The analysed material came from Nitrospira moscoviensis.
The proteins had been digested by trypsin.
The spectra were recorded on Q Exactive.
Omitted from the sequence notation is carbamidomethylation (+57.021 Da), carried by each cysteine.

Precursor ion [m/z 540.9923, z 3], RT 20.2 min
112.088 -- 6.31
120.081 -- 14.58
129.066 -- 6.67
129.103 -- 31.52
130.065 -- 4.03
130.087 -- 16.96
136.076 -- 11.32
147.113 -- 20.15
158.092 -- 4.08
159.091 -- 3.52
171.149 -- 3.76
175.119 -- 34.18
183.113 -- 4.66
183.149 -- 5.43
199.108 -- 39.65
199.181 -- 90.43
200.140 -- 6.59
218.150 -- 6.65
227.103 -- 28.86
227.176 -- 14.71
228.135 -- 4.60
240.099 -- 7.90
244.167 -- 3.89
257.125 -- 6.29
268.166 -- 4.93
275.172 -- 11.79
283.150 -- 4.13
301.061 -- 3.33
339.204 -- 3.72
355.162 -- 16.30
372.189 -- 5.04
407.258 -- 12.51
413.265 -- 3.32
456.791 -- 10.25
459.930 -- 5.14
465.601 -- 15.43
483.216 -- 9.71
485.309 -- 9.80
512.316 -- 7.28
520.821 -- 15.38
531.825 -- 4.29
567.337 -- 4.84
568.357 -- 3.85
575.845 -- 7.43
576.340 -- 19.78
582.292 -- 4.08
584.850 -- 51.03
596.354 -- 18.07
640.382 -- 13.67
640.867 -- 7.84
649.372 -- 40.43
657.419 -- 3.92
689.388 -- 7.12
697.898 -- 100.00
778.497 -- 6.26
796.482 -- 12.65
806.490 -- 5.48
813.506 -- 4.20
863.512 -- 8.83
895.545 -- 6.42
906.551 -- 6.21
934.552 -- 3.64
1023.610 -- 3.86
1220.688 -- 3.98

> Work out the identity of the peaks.
175.12 [y1], 657.42 [y5], 813.51 [y7], 407.26 [y7++], 456.79 [y8++], 520.82 [y9++], 584.85 [y10++], 649.37 [y11++], 697.90 [y12++], 465.60 [y12+++], 227.18 [b2], 158.09 [y1-NH3], 413.27 [y3-NH3], 796.48 [y7-NH3], 895.55 [y8-NH3], 1023.61 [y9-NH3], 576.34 [y10-NH3++], 689.39 [y12-NH3++], 199.18 [a2], 199.11 [PE-CO internal], 200.14 [QV-CO internal], 227.10 [PE internal], 228.14 [QV internal], 257.13 [QQ internal], 355.16 [PEQ internal], 582.29 [PEQQV internal], 112.09 [imm. R-NH3]

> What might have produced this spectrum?
* LIPEQQVGVNIVRR, probability 99%